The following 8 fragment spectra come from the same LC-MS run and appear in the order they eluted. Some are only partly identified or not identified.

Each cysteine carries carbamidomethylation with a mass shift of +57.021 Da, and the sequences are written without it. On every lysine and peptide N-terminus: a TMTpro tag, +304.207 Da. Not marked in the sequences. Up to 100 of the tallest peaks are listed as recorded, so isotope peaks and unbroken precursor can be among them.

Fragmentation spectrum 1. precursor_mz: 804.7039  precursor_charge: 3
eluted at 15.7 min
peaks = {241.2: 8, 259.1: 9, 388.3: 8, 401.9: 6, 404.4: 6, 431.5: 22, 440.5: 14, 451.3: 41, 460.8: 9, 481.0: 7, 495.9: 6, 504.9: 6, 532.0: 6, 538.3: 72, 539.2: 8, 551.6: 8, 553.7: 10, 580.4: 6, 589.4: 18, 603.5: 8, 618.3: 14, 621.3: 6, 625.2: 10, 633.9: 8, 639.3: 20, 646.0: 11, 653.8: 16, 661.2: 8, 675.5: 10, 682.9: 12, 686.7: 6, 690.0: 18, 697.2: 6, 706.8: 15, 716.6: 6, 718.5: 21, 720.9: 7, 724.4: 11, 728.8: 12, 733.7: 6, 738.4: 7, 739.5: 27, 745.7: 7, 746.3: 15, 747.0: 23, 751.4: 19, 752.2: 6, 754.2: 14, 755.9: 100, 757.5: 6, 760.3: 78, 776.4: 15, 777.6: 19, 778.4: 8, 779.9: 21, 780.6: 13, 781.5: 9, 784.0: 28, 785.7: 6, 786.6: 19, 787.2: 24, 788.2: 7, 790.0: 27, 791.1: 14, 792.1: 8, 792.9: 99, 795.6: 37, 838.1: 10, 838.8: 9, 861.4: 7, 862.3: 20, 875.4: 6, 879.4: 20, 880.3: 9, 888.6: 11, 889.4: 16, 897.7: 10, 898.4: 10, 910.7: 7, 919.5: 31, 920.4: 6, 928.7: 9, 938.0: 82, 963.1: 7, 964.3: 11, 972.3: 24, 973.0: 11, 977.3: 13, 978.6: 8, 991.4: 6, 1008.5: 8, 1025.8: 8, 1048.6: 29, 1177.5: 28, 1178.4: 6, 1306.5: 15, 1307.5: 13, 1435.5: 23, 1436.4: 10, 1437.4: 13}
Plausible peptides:
1. VQEEEEEEEGS(+79.97)NTSK, 95%
Peak annotations:
m/z 451.3: y1
m/z 538.3: y2
m/z 639.3: y3
m/z 977.3: y6
m/z 553.7: y7++
m/z 618.3: y8++
m/z 682.9: y9++
m/z 404.4: b1
m/z 661.2: b3
m/z 919.5: b5
m/z 1048.6: b6
m/z 1177.5: b7
m/z 589.4: b7++
m/z 1306.5: b8
m/z 653.8: b8++
m/z 1435.5: b9
m/z 718.5: b9++
m/z 938.0: b13++
m/z 621.3: y3-H2O
m/z 879.4: y6-H3PO4
m/z 1008.5: y7-H3PO4
m/z 504.9: y7-H3PO4++
m/z 633.9: y9-H3PO4++
m/z 580.4: b7-H2O++
m/z 972.3: b14-H2O++
m/z 747.0: b10++ or y10++
m/z 539.2: y2 M+1
m/z 880.3: y6-H3PO4 M+1
m/z 1178.4: b7 M+1
m/z 1307.5: b8 M+1
m/z 1436.4: b9 M+1

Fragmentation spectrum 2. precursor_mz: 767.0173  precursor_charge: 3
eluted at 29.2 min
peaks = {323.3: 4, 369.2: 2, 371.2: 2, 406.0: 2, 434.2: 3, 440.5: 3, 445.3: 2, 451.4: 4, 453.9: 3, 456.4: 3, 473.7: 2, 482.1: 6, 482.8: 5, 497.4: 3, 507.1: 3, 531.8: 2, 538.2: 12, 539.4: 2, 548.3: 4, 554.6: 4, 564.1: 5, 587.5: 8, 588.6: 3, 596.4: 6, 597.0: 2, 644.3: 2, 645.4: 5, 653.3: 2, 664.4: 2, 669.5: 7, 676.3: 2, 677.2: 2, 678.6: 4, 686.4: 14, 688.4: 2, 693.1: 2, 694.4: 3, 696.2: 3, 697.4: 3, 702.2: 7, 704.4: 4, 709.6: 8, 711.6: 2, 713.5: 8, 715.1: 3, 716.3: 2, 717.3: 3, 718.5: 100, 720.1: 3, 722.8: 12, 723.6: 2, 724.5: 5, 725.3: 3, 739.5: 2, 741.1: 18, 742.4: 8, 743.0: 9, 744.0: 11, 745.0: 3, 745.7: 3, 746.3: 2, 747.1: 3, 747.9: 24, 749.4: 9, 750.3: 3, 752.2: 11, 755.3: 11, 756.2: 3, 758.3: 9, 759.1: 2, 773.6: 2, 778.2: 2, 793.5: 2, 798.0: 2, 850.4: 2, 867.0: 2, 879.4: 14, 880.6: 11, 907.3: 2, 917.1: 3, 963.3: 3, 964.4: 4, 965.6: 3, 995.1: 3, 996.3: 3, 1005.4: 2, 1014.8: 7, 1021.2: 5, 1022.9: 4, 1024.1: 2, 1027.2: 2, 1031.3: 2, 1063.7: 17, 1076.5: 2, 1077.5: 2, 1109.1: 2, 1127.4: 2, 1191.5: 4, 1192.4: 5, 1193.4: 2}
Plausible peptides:
1. ETENQGLDISS(+79.97)PGMSGHR, 85%
2. ETENQGLDIS(+79.97)SPGMSGHR, 5%
The fragments leave the site open.
Peak annotations (top candidate):
m/z 369.2: y3
m/z 644.3: y6
m/z 741.1: y7
m/z 434.2: b1
m/z 664.4: b3
m/z 1076.5: b7
m/z 1191.5: b8
m/z 752.2: y14-H2O++

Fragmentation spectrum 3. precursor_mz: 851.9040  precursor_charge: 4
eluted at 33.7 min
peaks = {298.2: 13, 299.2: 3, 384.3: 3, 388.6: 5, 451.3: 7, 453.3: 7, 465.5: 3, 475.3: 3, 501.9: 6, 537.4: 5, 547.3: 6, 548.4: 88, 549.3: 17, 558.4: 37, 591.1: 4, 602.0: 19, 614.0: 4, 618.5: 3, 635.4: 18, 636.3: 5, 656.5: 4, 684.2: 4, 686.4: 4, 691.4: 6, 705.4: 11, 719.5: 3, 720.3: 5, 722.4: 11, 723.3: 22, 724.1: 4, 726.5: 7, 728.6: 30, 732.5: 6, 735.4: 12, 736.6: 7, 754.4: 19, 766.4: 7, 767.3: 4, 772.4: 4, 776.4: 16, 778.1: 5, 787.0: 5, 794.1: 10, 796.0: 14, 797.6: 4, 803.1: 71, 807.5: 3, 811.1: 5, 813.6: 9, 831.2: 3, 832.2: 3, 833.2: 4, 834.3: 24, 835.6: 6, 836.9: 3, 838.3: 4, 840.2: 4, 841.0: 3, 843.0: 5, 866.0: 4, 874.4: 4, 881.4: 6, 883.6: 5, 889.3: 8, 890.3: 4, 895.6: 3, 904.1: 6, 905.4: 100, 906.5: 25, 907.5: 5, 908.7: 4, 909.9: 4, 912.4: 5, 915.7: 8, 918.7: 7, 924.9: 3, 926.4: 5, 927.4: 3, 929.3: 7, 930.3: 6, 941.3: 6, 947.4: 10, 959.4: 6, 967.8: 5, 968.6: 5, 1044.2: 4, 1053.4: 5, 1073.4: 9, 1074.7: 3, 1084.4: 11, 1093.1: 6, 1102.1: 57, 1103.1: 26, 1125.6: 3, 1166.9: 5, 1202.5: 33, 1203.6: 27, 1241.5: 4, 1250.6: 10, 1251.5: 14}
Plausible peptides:
1. EAAEAEPAEPSS(+79.97)PAAEAEGASASSTSSPK, 65%
2. EAAEAEPAEPS(+79.97)SPAAEAEGASASSTSSPK, 10%
The fragments leave the site open.
Peak annotations (top candidate):
m/z 451.3: y1
m/z 548.4: y2
m/z 635.4: y3
m/z 722.4: y4
m/z 926.4: y17++
m/z 1102.1: y20++
m/z 1250.6: y23++
m/z 705.4: b4
m/z 776.4: b5
m/z 905.4: b6
m/z 1073.4: b8
m/z 1202.5: b9
m/z 558.4: b3-H2O
m/z 912.4: b16-H3PO4++
m/z 549.3: y2 M+1
m/z 636.3: y3 M+1
m/z 906.5: b6 M+1
m/z 1203.6: b9 M+1

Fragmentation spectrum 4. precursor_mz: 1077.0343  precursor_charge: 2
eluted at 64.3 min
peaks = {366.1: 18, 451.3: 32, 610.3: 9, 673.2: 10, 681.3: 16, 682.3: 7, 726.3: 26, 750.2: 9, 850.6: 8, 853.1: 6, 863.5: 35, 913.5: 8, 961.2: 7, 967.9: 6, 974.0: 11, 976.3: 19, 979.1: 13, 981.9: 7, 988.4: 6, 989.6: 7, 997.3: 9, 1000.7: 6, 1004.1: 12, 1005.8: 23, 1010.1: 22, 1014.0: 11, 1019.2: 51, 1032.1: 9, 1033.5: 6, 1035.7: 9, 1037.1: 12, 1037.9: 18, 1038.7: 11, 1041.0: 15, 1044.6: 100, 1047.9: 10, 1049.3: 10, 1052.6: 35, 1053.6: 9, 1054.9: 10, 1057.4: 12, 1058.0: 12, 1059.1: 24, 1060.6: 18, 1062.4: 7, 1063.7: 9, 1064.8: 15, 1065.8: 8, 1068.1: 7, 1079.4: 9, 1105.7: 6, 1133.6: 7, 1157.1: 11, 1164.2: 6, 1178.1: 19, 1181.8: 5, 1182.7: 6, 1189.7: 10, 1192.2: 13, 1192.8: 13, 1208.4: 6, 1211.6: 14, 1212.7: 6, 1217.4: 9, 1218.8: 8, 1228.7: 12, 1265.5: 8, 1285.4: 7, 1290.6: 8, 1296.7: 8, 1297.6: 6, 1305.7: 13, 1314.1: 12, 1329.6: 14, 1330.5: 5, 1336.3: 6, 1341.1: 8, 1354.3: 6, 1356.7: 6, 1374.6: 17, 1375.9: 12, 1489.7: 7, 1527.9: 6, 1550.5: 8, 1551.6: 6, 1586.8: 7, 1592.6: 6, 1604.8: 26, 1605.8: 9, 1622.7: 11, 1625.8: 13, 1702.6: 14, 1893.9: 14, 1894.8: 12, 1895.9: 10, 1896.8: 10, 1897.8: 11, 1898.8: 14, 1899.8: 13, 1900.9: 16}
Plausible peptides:
1. GTFAS(+79.97)LSELHCDK, 90%
2. GTFASLS(+79.97)ELHCDK, 5%
The fragments leave the site open.
Peak annotations (top candidate):
m/z 451.3: y1
m/z 726.3: y3
m/z 976.3: y5
m/z 1105.7: y6
m/z 1305.7: y8
m/z 610.3: b3
m/z 681.3: b4
m/z 1290.6: b9
m/z 1702.6: b12
m/z 1374.6: y9-H3PO4
m/z 1592.6: y11-H3PO4
m/z 750.2: b5-H3PO4
m/z 1079.4: b8-H3PO4
m/z 1329.6: b10-H3PO4
m/z 1489.7: b11-H3PO4
m/z 1604.8: b12-H3PO4
m/z 863.5: y4 or b6-H3PO4
m/z 1068.1: precursor-H2O++
m/z 682.3: b4 M+1
m/z 1330.5: b10-H3PO4 M+1
m/z 1605.8: b12-H3PO4 M+1

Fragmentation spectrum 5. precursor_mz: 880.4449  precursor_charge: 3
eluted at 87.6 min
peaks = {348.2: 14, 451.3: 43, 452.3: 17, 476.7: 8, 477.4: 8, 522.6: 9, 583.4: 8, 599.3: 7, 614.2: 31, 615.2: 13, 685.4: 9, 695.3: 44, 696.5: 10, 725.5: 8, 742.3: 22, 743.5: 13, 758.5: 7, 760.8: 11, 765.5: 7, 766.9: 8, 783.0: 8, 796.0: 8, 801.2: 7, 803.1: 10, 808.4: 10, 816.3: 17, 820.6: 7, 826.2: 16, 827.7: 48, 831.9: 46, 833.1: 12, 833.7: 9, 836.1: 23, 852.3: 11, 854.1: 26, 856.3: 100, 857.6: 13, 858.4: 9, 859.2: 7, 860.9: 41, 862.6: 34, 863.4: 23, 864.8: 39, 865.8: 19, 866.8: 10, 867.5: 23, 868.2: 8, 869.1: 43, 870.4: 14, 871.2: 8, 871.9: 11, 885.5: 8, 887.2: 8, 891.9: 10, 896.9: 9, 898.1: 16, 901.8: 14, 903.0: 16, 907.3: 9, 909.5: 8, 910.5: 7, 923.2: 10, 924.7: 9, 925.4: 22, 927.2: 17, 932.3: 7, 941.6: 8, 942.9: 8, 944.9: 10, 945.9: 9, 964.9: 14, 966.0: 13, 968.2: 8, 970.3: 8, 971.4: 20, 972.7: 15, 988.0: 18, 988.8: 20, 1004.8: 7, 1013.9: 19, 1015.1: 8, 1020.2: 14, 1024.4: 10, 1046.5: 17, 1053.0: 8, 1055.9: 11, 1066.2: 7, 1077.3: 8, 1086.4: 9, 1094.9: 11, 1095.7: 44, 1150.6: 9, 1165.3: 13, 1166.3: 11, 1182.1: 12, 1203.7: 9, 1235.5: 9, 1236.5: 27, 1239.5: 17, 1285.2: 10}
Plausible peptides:
1. S(+79.97)EPEPQILDFQTQQYK, 85%
Peak annotations:
m/z 451.3: y1
m/z 614.2: y2
m/z 742.3: y3
m/z 870.4: y4
m/z 971.4: y5
m/z 885.5: b12++
m/z 1094.9: b15++
m/z 1024.4: a6
m/z 452.3: y1 M+1
m/z 615.2: y2 M+1
m/z 743.5: y3 M+1
m/z 871.2: y4 M+1

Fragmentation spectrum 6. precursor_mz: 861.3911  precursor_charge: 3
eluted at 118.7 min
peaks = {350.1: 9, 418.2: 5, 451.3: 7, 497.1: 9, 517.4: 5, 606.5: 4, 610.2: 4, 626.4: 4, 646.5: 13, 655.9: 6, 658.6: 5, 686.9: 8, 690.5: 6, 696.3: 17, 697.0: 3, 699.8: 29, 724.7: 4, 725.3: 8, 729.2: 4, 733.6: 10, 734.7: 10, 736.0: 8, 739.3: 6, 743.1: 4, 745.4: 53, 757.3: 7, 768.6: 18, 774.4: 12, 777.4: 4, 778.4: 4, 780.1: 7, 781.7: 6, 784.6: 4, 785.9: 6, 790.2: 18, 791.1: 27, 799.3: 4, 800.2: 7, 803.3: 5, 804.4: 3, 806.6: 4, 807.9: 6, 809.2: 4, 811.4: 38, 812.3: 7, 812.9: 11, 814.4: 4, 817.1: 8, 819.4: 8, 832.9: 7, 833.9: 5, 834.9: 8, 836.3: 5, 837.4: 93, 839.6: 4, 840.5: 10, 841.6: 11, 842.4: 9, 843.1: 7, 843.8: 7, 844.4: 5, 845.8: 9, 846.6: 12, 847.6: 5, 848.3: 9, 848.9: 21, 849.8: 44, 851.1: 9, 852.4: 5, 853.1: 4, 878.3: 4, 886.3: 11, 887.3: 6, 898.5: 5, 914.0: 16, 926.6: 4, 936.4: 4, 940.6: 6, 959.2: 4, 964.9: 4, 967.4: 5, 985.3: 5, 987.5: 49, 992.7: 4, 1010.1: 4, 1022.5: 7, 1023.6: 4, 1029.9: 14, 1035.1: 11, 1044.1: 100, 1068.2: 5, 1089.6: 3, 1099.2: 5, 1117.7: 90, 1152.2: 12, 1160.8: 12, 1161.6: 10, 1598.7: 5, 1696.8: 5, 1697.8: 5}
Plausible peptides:
1. LVESECCQSSLVEM(+15.99)IFSED, 90%
Peak annotations:
m/z 350.1: y3
m/z 497.1: y4
m/z 610.2: y5
m/z 757.3: y6
m/z 886.3: y7
m/z 985.3: y8
m/z 418.2: b1
m/z 517.4: b2
m/z 646.5: b3
m/z 733.6: b4
m/z 1022.5: b6
m/z 699.8: b9++
m/z 1696.8: b12
m/z 848.9: b12++
m/z 987.5: b14++
m/z 1160.8: b17++
m/z 739.3: y6-H2O
m/z 967.4: y8-H2O
m/z 844.4: b5-H2O
m/z 887.3: y7 M+1
m/z 1023.6: b6 M+1
m/z 1697.8: b12 M+1

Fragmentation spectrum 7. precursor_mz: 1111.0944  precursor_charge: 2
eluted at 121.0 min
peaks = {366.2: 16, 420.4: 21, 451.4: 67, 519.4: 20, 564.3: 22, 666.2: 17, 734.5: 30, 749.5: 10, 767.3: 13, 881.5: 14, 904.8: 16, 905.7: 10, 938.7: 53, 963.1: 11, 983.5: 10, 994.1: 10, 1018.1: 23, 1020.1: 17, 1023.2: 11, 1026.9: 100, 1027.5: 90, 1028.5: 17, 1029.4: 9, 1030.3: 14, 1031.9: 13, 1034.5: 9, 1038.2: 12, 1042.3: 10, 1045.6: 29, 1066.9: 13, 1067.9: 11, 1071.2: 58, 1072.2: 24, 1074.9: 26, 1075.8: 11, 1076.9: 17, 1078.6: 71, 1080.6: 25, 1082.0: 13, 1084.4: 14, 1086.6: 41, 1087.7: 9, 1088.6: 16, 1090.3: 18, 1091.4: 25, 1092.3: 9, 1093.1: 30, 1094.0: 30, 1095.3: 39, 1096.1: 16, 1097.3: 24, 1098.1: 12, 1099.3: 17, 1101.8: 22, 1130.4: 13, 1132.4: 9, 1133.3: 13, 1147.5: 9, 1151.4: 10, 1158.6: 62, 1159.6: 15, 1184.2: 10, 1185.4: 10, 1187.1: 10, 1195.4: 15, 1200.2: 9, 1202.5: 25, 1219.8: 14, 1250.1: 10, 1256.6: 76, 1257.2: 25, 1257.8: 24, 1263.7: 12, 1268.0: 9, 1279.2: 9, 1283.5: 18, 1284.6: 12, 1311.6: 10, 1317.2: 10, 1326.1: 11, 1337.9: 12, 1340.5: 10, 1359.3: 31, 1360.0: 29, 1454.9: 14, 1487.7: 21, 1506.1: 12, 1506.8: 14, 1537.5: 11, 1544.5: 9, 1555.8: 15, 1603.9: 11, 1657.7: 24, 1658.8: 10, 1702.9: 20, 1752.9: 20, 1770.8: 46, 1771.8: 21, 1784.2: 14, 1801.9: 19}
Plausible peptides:
1. DAALMVT(+79.97)NDGATILK, 65%
2. DAALMVTNDGAT(+79.97)ILK, 25%
The fragments leave the site open.
Peak annotations (top candidate):
m/z 451.4: y1
m/z 564.3: y2
m/z 1801.9: y14
m/z 420.4: b1
m/z 1086.6: b7
m/z 1657.7: b13
m/z 1770.8: b14
m/z 1752.9: b14-H2O
m/z 1087.7: b7 M+1
m/z 1658.8: b13 M+1
m/z 1771.8: b14 M+1

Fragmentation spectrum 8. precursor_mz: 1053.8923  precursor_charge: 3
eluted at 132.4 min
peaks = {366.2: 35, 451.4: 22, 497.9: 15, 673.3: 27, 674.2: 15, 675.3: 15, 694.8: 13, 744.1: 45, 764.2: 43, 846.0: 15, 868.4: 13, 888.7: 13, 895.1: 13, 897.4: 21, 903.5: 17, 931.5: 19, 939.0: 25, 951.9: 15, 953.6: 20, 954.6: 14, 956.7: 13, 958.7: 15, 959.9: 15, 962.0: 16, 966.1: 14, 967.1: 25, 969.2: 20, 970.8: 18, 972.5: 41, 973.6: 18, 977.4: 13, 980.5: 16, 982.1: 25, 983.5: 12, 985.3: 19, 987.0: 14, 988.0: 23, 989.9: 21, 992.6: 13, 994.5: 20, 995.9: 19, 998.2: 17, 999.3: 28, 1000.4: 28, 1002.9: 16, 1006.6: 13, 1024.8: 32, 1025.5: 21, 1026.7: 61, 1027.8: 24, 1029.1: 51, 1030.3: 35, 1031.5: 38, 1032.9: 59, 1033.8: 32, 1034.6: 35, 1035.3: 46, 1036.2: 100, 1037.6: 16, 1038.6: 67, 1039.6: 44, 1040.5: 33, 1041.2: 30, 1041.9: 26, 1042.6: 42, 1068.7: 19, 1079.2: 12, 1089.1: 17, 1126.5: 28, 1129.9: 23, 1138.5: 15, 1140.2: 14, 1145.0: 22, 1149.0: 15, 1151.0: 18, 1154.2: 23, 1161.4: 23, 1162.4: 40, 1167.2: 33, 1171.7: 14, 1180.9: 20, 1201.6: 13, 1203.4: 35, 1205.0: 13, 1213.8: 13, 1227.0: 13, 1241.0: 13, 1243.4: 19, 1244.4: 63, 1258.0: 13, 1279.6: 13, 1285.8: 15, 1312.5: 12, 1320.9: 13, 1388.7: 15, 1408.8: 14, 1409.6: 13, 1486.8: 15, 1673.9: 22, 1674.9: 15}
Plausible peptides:
1. LAADPSVVNLGQGFPDIS(+79.97)PPSYVK, 90%
Peak annotations:
m/z 451.4: y1
m/z 897.4: y5
m/z 994.5: y6
m/z 497.9: y6++
m/z 1486.8: y10
m/z 744.1: y10++
m/z 846.0: y12++
m/z 1151.0: y18++
m/z 1243.4: y20++
m/z 675.3: b4
m/z 958.7: b7
m/z 1171.7: b9
m/z 764.2: b13++
m/z 1673.9: b14
m/z 1180.9: b20++
m/z 1388.7: y10-H3PO4
m/z 1034.6: b18-H3PO4++
m/z 1674.9: b14 M+1

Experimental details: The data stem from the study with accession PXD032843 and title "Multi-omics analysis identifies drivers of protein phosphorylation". Taxonomy: Mus musculus. Recorded for this sample: strain: Collaborative Cross strains (mixed in multiplex); material: kidney; treatment: fasted 6 hours; extract: Fe-NTA phosphopeptide enrichment; multiplexed samples: male and female mice of 58 Collaborative Cross strains plus pooled reference. Proteins were subjected to digestion with trypsin. The technique used to fragment the peptides was CID. Fragment m/z values are accurate only to about 0.5.